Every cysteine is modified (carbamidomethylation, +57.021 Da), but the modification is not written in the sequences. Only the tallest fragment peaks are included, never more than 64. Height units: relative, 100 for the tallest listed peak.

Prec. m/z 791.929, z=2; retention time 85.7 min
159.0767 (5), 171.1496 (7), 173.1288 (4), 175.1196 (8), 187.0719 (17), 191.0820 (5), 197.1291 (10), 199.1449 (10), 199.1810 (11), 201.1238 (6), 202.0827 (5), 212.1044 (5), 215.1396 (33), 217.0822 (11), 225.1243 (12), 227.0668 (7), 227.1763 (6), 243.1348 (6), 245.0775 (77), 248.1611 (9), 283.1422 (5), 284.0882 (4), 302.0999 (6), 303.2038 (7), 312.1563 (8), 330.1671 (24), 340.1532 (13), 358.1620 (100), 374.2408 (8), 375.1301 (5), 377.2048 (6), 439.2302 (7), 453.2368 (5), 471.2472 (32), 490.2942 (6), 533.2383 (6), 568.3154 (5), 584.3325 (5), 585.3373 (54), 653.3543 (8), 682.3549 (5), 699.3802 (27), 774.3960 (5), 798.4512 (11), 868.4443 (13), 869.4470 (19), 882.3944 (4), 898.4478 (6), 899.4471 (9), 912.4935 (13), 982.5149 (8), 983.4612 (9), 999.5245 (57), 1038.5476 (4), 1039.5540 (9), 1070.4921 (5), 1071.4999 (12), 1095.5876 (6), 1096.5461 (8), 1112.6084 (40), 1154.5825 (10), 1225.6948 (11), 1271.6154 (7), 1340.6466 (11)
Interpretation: [Acetyl]-SDIIISNVNPNAGVK
Confidence in the match: 0.75
Runners-up: none in contention
Observed mass: 1581.843 Da
Explained peaks: y3 at 303.20, y4 at 374.24, y6 at 585.34, y7 at 699.38, y8 at 798.45, y9 at 912.49, y10 at 999.52, y11 at 1112.61, y12 at 1225.69, b2 at 245.08, b3 at 358.16, b4 at 471.25, b5 at 584.33, y6-NH3 at 568.32, y7-NH3 at 682.35, b2-H2O at 227.07, b3-H2O at 340.15, b4-H2O at 453.24, b6-H2O at 653.35, a2 at 217.08, a3 at 330.17, internal-IS-CO at 173.13, internal-II-CO at 199.18, internal-IS at 201.12, internal-SN at 202.08, internal-NP at 212.10, internal-II at 227.18, internal-PNA at 283.14, internal-PNAGV at 439.23

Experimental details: This sample is of Bombyx mori origin. Experimental condition: material: whole animal; time: pupa, day 3 post-pupation; stage: pupa. Digestion: trypsin. For these measurements the instrument was Orbitrap Exploris 480 and fragmentation was done by HCD.